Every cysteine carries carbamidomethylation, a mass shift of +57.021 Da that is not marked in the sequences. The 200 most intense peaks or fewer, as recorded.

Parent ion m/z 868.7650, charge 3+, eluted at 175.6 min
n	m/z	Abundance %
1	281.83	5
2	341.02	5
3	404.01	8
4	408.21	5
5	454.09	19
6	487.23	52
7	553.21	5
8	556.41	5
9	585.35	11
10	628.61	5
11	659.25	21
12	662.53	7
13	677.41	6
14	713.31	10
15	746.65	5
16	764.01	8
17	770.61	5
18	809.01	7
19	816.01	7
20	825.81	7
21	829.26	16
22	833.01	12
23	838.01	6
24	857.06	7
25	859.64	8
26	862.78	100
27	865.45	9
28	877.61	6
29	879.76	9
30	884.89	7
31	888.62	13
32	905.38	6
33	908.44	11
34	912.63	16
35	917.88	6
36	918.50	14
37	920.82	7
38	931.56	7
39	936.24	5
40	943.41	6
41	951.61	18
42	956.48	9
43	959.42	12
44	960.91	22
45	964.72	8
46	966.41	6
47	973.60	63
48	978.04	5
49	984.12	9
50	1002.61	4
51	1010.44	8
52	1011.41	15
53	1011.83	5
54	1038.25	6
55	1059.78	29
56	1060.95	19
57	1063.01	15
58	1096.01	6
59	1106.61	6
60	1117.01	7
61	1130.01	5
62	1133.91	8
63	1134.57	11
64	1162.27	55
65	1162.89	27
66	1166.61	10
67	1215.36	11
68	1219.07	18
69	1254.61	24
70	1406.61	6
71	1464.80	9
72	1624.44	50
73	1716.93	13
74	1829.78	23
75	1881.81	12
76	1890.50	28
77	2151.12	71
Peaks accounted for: 487.23 = y4, 659.25 = y6 +GD, 888.62 = y16 2+, 1010.44 = y18 2+ +ED, 2151.12 = y19 +M, 1133.91 = y20 2+ +D, 1162.27 = y21 2+ +G, 1219.07 = y22 2+ +I, 1254.61 = y23 2+ +A, 454.09 = b5, 829.26 = b8 +MED, 943.41 = b9 +N, 973.60 = b18 2+, 1059.78 = b20 2+ +GD, 1117.01 = b21 2+ +N, 1215.36 = b23 2+ +VV, 908.44 = b17-NH3 2+ or b17-H2O 2+, 964.72 = b18-H2O 2+ or b18-NH3 2+, 862.78 = parent-H2O 3+
Top candidate: PAIGDMEDNLVIEVAQHLGDNVVR
Conf.: 0.99
Modifications: none; Chemical formula: C111H182N32O38S; Theoretical neutral mass: 2603.3014 Da; Mass error: -10.8 ppm; Backbone bonds with an ion: 12 of 23; Organism: Desulfobacula toluolica; Measured neutral mass: 2603.273 Da; Residues the ladder does not order: E7-D8, L10-L18, G19-D20

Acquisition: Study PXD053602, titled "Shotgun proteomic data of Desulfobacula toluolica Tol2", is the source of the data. The sample under study is from Desulfobacula toluolica Tol2. The sample: strain: Tol2; material: cells. Protease: trypsin. MS used: Bruker Daltonics amaZon series. MS2 resolution: low (0.5 m/z tolerance).